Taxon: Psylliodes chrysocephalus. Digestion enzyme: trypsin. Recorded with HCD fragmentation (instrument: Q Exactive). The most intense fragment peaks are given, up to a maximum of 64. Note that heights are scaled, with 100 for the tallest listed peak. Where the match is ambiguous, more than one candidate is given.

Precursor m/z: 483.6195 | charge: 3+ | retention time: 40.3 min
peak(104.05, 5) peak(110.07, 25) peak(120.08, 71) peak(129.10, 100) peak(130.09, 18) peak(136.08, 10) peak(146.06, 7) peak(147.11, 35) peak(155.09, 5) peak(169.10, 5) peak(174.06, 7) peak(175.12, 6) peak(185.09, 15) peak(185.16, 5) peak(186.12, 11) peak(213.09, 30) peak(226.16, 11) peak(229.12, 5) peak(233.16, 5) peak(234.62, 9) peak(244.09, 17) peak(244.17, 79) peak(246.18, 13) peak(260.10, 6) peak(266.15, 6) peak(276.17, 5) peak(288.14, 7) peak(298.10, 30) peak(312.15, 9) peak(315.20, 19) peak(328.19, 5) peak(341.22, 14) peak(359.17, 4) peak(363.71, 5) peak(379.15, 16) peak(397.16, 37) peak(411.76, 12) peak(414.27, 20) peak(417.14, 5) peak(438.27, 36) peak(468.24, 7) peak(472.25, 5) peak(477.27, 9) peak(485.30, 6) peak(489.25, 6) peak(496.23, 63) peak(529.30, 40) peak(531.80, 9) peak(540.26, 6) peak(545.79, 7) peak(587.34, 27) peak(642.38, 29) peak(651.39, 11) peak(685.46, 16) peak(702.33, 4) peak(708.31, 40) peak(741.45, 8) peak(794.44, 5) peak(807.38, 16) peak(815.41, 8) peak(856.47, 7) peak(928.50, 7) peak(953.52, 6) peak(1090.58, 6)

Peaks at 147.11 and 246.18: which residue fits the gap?
Gap: 99.07 | Match: valine (V) | Residue mass: 99.07

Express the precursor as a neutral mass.
Computed: 1447.837 Da. Method: (m/z − 1.00728) × 3.

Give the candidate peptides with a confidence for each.
FKGFFHGVGIIVK (confidence 0.99)

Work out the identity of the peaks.
129.10 = y1-18 | 120.08 = imm. F | 147.11 = y1 | 587.34 = y11^2 | 110.07 = imm. H | 130.09 = y1-17 | 685.46 = y7 | 246.18 = y2 | 411.76 = y8^2 | 651.39 = y12^2 | 545.79 = b10^2 | 1090.58 = b10 | 489.25 = b9^2 | 485.30 = y9^2 | 276.17 = b2